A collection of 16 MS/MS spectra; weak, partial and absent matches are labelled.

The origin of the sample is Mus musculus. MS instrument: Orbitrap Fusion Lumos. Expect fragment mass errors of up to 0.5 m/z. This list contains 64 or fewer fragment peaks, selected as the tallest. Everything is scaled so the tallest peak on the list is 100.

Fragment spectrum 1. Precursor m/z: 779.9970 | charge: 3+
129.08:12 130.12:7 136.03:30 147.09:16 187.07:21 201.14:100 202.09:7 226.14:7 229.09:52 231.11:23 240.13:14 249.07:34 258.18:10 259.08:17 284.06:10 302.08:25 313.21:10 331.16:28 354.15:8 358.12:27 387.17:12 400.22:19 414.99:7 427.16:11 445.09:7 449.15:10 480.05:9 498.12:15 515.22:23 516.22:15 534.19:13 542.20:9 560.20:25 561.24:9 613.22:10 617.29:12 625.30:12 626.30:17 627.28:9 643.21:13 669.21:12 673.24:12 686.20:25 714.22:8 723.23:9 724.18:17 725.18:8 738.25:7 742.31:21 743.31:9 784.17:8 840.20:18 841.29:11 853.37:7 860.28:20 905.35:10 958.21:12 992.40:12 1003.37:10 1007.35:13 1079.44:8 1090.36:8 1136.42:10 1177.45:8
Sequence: unidentified

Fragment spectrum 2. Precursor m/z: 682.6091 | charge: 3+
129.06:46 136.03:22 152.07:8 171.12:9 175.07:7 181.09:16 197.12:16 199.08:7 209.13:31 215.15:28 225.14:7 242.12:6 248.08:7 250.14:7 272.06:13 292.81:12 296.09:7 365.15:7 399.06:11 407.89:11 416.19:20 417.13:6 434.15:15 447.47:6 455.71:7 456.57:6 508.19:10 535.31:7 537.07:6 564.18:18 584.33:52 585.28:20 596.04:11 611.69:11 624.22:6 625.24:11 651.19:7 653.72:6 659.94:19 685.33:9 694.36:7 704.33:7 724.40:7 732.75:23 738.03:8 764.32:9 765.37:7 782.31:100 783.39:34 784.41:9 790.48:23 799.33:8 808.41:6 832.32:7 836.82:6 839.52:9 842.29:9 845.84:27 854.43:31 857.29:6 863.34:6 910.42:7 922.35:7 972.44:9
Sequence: HASS(+79.97)S(+79.97)PES(+79.97)LKPTPAPGSR
Confidence in the match: strong
Lower-ranked matches: HAS(+79.97)SS(+79.97)PES(+79.97)LKPTPAPGSR - very weak
Peaks accounted for, assuming the first: 175.07 y1 | 416.19 y4 | 584.33 y6 | 292.81 y6++ | 685.33 y7 | 782.31 y8 | 596.04 y11++ | 209.13 b2 | 296.09 b3 | 764.32 y8-H2O | 365.15 b4-H3PO4 | 181.09 a2 | 417.13 y4 iso1 | 585.28 y6 iso1 | 783.39 y8 iso1

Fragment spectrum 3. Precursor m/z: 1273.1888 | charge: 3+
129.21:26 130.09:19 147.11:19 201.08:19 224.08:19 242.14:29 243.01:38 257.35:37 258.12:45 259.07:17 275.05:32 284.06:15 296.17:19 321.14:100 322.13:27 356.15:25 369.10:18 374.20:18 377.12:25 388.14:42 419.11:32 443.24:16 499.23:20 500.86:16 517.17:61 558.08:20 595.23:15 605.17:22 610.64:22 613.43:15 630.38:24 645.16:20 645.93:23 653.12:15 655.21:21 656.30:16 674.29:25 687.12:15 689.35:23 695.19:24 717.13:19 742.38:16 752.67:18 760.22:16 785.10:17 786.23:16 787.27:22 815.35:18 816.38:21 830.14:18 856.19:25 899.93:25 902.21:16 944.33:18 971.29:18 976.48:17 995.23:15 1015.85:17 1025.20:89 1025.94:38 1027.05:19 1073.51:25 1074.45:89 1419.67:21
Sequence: not identified

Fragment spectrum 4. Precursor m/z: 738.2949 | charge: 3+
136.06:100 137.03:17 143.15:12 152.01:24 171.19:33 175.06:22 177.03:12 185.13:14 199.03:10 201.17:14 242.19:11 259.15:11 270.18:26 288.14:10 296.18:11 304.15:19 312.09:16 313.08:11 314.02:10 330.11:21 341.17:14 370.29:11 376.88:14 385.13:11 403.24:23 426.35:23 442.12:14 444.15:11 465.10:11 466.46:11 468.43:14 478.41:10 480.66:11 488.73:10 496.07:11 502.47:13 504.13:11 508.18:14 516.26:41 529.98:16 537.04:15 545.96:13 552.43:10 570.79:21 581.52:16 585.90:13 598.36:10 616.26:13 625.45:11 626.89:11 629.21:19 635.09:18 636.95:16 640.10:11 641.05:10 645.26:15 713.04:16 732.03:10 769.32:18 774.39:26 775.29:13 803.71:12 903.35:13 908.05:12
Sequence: GLVAAYS(+79.97)GDS(+79.97)DNEEELVER
Confidence in the match: strong
Lower-ranked matches: GLVAAY(+79.97)S(+79.97)GDSDNEEELVER - very weak; GLVAAY(+79.97)SGDS(+79.97)DNEEELVER - very weak
Peaks accounted for, assuming the first: 175.06 y1 | 304.15 y2 | 403.24 y3 | 516.26 y4 | 645.26 y5 | 774.39 y6 | 903.35 y7 | 171.19 b2 | 270.18 b3 | 341.17 b4 | 143.15 a2 | 242.19 a3 | 136.06 immonium Y | 775.29 y6 iso1

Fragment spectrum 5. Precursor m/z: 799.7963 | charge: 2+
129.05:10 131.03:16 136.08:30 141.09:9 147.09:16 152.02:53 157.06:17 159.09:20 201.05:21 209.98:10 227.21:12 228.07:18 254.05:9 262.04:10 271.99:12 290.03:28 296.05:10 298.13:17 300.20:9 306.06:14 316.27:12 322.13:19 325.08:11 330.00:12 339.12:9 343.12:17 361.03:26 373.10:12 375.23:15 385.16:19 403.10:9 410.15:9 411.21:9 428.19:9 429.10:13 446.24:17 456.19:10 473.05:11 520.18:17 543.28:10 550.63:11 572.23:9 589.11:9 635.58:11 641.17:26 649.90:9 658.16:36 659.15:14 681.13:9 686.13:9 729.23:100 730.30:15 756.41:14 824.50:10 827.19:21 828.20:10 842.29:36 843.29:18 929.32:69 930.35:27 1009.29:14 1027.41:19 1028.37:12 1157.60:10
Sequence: ASSDLS(+79.97)IAS(+79.97)SEEDK
Confidence in the match: moderate
Lower-ranked matches: ASSDLS(+79.97)IASS(+79.97)EEDK - very weak
Peaks accounted for, assuming the first: 147.09 y1 | 262.04 y2 | 520.18 y4 | 159.09 b2 | 361.03 b4 | 641.17 b6 | 129.05 y1-H2O | 373.10 y3-H2O | 1027.41 y9-H3PO4 | 141.09 b2-H2O | 228.07 b3-H2O | 343.12 b4-H2O | 456.19 b5-H2O | 543.28 b6-H3PO4 | 131.03 a2 | 446.24 a5 | 1028.37 y9-H3PO4 iso1

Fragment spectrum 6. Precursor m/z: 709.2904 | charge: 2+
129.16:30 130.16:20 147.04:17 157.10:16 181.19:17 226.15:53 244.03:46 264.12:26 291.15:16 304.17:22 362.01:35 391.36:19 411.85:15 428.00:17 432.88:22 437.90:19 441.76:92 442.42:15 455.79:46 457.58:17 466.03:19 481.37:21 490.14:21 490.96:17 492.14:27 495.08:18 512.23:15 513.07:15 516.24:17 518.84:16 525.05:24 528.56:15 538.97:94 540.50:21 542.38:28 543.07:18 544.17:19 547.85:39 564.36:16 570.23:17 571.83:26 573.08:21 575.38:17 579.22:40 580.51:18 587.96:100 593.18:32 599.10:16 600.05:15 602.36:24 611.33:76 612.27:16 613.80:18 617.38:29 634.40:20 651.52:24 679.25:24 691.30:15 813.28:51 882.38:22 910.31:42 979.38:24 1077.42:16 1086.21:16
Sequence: ENPPS(+79.97)PHSNSSGK
Confidence in the match: very strong
Peaks accounted for: 147.04 y1 | 291.15 y3 | 492.14 y5 | 579.22 y6 | 813.28 y8 | 1077.42 y10 | 244.03 b2 | 882.38 y9-H3PO4 | 441.76 y9-H3PO4++ | 979.38 y10-H3PO4 | 226.15 b2-H2O | 538.97 y11-H3PO4++ or y10++ | 587.96 y11++ or b5-NH3

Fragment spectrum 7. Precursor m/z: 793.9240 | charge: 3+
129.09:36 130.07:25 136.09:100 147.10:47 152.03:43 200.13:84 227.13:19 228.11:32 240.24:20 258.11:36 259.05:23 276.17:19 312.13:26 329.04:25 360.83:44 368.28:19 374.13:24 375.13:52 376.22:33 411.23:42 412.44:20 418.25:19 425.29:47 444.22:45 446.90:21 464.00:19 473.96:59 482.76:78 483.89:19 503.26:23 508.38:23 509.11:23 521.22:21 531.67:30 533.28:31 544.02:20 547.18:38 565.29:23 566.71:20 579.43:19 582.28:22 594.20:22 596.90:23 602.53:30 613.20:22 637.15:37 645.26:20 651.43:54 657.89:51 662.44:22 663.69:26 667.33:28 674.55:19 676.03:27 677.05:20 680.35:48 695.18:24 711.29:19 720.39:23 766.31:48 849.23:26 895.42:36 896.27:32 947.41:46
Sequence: RTADS(+79.97)S(+79.97)S(+79.97)S(+79.97)EDEEEYVVEK
Confidence in the match: very weak
Lower-ranked matches: RT(+79.97)ADS(+79.97)SS(+79.97)S(+79.97)EDEEEYVVEK - very weak; RT(+79.97)ADSS(+79.97)S(+79.97)S(+79.97)EDEEEYVVEK - very weak; RT(+79.97)ADS(+79.97)S(+79.97)S(+79.97)SEDEEEYVVEK - very weak
Peaks accounted for, assuming the first: 147.10 y1 | 276.17 y2 | 375.13 y3 | 637.15 y5 | 766.31 y6 | 895.42 y7 | 258.11 b2 | 329.04 b3 | 444.22 b4 | 312.13 b3-NH3 | 129.09 a1 or y1-H2O | 136.09 immonium Y

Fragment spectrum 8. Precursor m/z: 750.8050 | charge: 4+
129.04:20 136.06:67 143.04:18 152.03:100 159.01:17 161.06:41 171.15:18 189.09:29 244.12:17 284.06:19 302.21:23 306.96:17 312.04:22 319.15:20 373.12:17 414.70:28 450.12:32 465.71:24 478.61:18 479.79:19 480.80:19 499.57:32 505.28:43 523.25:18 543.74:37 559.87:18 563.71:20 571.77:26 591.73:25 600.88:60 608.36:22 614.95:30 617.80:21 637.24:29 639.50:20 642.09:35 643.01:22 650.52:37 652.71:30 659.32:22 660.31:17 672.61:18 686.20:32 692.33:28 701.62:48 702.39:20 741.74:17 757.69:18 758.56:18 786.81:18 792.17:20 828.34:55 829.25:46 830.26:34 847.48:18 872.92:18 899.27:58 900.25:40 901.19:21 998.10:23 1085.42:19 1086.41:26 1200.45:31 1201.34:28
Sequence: TS(+79.97)PADHGGSVGS(+79.97)ESGGSAVDSVAGEHSVSGR
Confidence in the match: very weak
Lower-ranked matches: TSPADHGGS(+79.97)VGS(+79.97)ESGGSAVDSVAGEHSVSGR - very weak; TS(+79.97)PADHGGS(+79.97)VGSESGGSAVDSVAGEHSVSGR - very weak; TSPADHGGS(+79.97)VGSES(+79.97)GGSAVDSVAGEHSVSGR - very weak
Peaks accounted for, assuming the first: 319.15 y3 | 505.28 y5 | 642.09 y6 | 828.34 y8 | 414.70 y8++ | 899.27 y9 | 450.12 y9++ | 1085.42 y11 | 1200.45 y12 | 600.88 y12++ | 650.52 y13++ | 757.69 y16++ | 786.81 y17++ | 792.17 b9-H3PO4 | 499.57 y10++ or y16-H2O+++ | 900.25 y9 iso1 | 1201.34 y12 iso1

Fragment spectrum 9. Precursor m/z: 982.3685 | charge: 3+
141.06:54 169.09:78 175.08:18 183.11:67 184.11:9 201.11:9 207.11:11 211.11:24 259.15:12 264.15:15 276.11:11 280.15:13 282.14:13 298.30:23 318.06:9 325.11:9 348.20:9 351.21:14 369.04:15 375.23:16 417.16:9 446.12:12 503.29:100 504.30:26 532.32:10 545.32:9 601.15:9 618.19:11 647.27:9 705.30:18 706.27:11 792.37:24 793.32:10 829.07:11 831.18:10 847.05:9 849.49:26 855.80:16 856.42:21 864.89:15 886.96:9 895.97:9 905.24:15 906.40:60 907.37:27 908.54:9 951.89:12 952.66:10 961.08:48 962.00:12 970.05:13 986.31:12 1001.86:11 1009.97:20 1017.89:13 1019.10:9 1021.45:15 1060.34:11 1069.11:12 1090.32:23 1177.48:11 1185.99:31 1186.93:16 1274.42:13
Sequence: APLSFT(+79.97)NPLHS(+79.97)DDSDS(+79.97)DGGSSDGAVTR
Confidence in the match: very weak
Lower-ranked matches: APLS(+79.97)FTNPLHS(+79.97)DDSDS(+79.97)DGGSSDGAVTR - very weak; APLSFT(+79.97)NPLHSDDS(+79.97)DS(+79.97)DGGSSDGAVTR - very weak; APLSFTNPLHS(+79.97)DDS(+79.97)DS(+79.97)DGGSSDGAVTR - very weak
Peaks accounted for, assuming the first: 175.08 y1 | 276.11 y2 | 375.23 y3 | 446.12 y4 | 503.29 y5 | 618.19 y6 | 705.30 y7 | 792.37 y8 | 849.49 y9 | 906.40 y10 | 169.09 b2 | 282.14 b3 | 259.15 y2-NH3 | 264.15 b3-H2O | 351.21 b4-H2O | 141.06 a2 | 1021.45 y11 or b9 | 504.30 y5 iso1 | 907.37 y10 iso1

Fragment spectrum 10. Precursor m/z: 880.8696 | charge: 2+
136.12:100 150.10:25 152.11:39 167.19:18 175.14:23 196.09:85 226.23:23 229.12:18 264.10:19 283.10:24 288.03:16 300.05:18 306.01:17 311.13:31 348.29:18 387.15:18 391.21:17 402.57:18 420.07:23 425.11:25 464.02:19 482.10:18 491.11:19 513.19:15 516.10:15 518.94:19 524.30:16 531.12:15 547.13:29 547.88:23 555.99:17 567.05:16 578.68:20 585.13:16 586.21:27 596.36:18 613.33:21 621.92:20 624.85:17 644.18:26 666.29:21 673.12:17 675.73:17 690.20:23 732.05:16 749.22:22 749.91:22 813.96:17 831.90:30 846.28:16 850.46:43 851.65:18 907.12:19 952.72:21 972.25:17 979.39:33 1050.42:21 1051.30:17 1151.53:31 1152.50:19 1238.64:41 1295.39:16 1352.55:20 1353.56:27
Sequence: GS(+79.97)PSGGSTAETSDTASIR
Confidence in the match: moderate
Lower-ranked matches: GSPS(+79.97)GGSTAETSDTASIR - very weak
Peaks accounted for, assuming the first: 175.14 y1 | 288.03 y2 | 547.13 y5 | 749.22 y7 | 850.46 y8 | 979.39 y9 | 1050.42 y10 | 1151.53 y11 | 1238.64 y12 | 1295.39 y13 | 1352.55 y14 | 311.13 b4-H3PO4 | 425.11 b6-H3PO4 | 613.33 b8-H3PO4 | 831.90 prec-H3PO4++ | 851.65 y8 iso1 | 1051.30 y10 iso1 | 1152.50 y11 iso1

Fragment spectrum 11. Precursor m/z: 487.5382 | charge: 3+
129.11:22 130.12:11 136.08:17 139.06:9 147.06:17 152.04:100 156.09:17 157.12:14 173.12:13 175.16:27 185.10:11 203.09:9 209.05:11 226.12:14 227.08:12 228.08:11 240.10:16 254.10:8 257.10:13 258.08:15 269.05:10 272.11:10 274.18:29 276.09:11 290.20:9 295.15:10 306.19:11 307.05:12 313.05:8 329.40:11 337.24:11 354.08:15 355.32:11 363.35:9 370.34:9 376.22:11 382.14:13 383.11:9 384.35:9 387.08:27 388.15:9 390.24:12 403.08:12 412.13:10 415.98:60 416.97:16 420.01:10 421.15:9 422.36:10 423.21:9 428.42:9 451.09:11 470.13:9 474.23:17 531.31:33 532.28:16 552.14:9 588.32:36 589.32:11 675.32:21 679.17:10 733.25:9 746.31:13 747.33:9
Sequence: QNSSS(+79.97)SDSGGSIVR
Confidence in the match: very weak
Lower-ranked matches: QNSSSS(+79.97)DSGGSIVR - very weak; QNSS(+79.97)SSDSGGSIVR - very weak; QNS(+79.97)SSSDSGGSIVR - very weak
Peaks accounted for, assuming the first: 175.16 y1 | 274.18 y2 | 474.23 y4 | 531.31 y5 | 588.32 y6 | 675.32 y7 | 313.05 b3-NH3 | 532.28 y5 iso1 | 589.32 y6 iso1

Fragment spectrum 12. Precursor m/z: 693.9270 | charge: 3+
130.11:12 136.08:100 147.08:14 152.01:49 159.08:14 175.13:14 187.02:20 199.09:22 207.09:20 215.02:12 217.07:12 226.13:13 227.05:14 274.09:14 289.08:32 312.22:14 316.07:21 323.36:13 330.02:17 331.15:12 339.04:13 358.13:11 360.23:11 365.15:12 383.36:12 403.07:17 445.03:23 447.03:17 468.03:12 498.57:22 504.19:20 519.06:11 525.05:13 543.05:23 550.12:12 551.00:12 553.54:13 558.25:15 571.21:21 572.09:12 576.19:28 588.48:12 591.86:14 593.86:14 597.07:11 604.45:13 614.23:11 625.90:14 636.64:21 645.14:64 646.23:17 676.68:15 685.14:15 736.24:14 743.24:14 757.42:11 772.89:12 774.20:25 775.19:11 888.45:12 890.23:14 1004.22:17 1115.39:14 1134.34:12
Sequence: FSGEEGEIEDDES(+79.97)GTENR
Confidence in the match: strong
Lower-ranked matches: FSGEEGEIEDDESGT(+79.97)ENR - very weak
Peaks accounted for, assuming the first: 175.13 y1 | 289.08 y2 | 519.06 y4 | 576.19 y5 | 743.24 y6 | 550.12 b5 | 736.24 b7 | 558.25 y5-H2O | 645.14 y6-H3PO4 | 774.20 y7-H3PO4 | 217.07 b2-H2O | 274.09 b3-H2O | 403.07 b4-H2O | 207.09 a2 | 646.23 y6-H3PO4 iso1 | 775.19 y7-H3PO4 iso1

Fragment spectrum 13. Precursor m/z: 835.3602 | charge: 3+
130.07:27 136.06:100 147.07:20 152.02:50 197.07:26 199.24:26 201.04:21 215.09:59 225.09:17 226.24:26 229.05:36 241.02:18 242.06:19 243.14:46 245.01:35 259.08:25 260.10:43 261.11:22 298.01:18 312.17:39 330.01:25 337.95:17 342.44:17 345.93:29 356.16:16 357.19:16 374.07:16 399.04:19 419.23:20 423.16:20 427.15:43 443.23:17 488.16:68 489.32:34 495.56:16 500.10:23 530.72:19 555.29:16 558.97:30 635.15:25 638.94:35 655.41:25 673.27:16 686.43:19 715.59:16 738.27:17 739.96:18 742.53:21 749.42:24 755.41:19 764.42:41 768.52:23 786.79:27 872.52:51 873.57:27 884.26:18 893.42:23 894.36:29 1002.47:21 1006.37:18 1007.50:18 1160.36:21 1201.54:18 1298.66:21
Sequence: ELSEES(+79.97)EDEELQLEEFPMLK
Confidence in the match: moderate
Lower-ranked matches: ELS(+79.97)EESEDEELQLEEFPMLK - very weak
Peaks accounted for, assuming the first: 147.07 y1 | 260.10 y2 | 488.16 y4 | 635.15 y5 | 764.42 y6 | 893.42 y7 | 1006.37 y8 | 243.14 b2 | 330.01 b3 | 884.26 b7 | 130.07 y1-NH3 | 242.06 y2-H2O | 225.09 b2-H2O | 312.17 b3-H2O | 215.09 a2

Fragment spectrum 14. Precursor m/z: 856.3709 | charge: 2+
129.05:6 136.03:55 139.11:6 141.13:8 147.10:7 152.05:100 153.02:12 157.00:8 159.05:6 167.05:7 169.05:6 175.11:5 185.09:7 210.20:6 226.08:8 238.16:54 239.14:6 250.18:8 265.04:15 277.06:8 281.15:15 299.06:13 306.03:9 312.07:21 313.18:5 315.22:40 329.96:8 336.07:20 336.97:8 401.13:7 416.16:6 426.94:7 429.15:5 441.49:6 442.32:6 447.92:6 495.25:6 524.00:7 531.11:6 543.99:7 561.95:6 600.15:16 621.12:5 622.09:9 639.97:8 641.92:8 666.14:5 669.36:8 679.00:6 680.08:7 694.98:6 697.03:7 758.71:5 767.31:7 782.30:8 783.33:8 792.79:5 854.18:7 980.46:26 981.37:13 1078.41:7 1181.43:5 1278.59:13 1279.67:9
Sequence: S(+79.97)PAPSNPTLS(+79.97)PSTPAK
Confidence in the match: strong
Peaks accounted for: 147.10 y1 | 315.22 y3 | 416.16 y4 | 600.15 y6 | 767.31 y7 | 1078.41 y10 | 265.04 b2 | 336.07 b3 | 129.05 y1-H2O | 669.36 y7-H3PO4 | 782.30 y8-H3PO4 | 442.32 y9-H3PO4++ | 980.46 y10-H3PO4 | 167.05 b2-H3PO4 | 238.16 b3-H3PO4 | 1278.59 y13-H3PO4 or b12-H2O

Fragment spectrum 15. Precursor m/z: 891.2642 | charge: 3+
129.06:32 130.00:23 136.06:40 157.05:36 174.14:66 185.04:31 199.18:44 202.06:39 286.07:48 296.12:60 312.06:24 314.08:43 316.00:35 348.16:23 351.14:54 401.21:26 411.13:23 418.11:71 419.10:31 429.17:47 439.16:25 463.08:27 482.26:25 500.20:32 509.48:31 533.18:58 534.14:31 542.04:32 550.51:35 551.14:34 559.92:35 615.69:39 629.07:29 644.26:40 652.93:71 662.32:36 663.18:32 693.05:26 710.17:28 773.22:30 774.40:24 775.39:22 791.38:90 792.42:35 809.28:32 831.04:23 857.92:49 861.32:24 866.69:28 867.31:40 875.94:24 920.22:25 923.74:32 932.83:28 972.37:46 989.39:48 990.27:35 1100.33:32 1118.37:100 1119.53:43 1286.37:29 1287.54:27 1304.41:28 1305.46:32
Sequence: NS(+79.97)ES(+79.97)DMDSEDGEES(+79.97)EEEDRDK
Confidence in the match: weak
Lower-ranked matches: NSES(+79.97)DMDS(+79.97)EDGEES(+79.97)EEEDRDK - weak
Peaks accounted for, assuming the first: 418.11 y3 | 533.18 y4 | 662.32 y5 | 791.38 y6 | 920.22 y7 | 867.31 y14++ | 411.13 b3 | 693.05 b5 | 129.06 y1-H2O | 401.21 y3-NH3 | 989.39 y8-H3PO4 | 1118.37 y9-H3PO4 | 1304.41 y11-H3PO4 | 652.93 y11-H3PO4++ | 710.17 y12-H3PO4++ | 875.94 y15-H3PO4++ | 792.42 y6 iso1 | 1119.53 y9-H3PO4 iso1

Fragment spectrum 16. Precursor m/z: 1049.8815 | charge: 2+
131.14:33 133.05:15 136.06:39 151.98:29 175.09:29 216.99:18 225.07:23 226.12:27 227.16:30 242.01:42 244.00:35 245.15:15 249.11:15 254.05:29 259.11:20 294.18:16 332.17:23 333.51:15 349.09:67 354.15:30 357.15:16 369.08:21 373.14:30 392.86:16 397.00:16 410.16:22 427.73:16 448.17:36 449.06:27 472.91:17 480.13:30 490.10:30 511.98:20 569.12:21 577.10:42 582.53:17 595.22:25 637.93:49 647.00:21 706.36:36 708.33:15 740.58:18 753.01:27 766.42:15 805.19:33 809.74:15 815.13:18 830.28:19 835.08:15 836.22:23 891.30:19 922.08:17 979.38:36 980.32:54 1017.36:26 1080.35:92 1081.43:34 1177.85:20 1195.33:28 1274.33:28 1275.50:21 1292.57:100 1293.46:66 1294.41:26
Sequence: no reliable match